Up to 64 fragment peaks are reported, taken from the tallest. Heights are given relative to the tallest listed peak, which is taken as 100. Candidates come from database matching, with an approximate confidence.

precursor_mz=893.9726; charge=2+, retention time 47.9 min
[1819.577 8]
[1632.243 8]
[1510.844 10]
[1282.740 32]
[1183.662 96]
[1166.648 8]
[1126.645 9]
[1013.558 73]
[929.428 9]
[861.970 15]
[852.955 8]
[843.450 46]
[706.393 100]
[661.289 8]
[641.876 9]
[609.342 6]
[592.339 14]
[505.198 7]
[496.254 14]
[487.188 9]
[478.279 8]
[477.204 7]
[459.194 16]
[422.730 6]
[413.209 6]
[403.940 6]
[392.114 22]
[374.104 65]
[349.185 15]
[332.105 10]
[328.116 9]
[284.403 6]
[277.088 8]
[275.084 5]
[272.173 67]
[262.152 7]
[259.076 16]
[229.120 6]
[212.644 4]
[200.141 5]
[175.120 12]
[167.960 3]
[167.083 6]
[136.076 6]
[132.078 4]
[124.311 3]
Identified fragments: 175.120 [y1 +R] | 262.152 [y2 +S] | 349.185 [y3 +S] | 496.254 [y4 +F] | 609.342 [y5 +L] | 706.393 [y6 +P] | 843.450 [y7 +H] | 1013.558 [y9 +GL] | 1126.645 [y10 +L] | 1183.662 [y11 +G] | 592.339 [y11^2] | 1282.740 [y12 +V] | 641.876 [y12^2] | 1510.844 [y14 +DL] | 277.088 [b2 +EM(+15.99)] | 392.114 [b3 +D] | 505.198 [b4 +L] | 661.289 [b6 +VG] | 1166.648 [y11-NH3] | 259.076 [b2-H2O] | 328.116 [b3-CH4SO] | 374.104 [b3-H2O] | 487.188 [b4-H2O] | 477.204 [a4] | 861.970 [p-CH4SO^2] | 229.120 [int DL]
Peptide matches:
* EM(+15.99)DLVGLGLHPLFSSR - near certain, 99%
Mods: oxidation on M2
Chemical formula: C79H127N21O24S
Calculated monoisotopic mass: 1785.9084 Da
Intensity explained: 76%
Cleavages seen: 13 of 15
Precursor neutral mass: 1785.931 Da

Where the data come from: The protease used was trypsin. The instrument in this experiment was Q Exactive.